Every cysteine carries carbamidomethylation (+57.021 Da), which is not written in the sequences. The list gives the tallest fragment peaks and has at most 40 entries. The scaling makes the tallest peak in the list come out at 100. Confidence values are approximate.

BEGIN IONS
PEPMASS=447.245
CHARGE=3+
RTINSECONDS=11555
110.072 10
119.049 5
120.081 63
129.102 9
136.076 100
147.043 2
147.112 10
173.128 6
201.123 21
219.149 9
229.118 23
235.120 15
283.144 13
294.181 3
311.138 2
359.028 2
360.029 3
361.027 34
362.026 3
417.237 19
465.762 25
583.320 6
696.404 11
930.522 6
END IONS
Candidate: YFVPHLFAAFK
ID confidence: 99%
Modified residues: none
Chemical formula: C70H94N14O13
Calculated monoisotopic mass: 1338.7125 Da
Cleavages seen: 7 of 10
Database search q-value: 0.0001
Source protein: Transcriptional regulator, LysR family (PP_5348, Q88C35)
Residues: 110-120
Precursor neutral mass: 1338.713 Da
Labelled peaks:
y1 +K	147.112
y2 +F	294.181
y5 +FAA	583.320
y6 +L	696.404
y7²⁺ +H	417.237
y8 +P	930.522
y8²⁺	465.762
b2 +YF	311.138
y1-H2O	129.102
a2	283.144
internal PH	235.120
immonium H	110.072
immonium F	120.081
immonium Y	136.076

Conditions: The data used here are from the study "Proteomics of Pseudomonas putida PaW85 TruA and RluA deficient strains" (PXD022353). The material is from Pseudomonas putida KT2440. The sample: strain: PaW85 (KT2440 isogenic); material: whole cells; genotype: truA deletion; medium: M9 glucose + casamino acids; time: mid-log phase. Digestion protease: trypsin. The mass spectrometer was LTQ Orbitrap XL.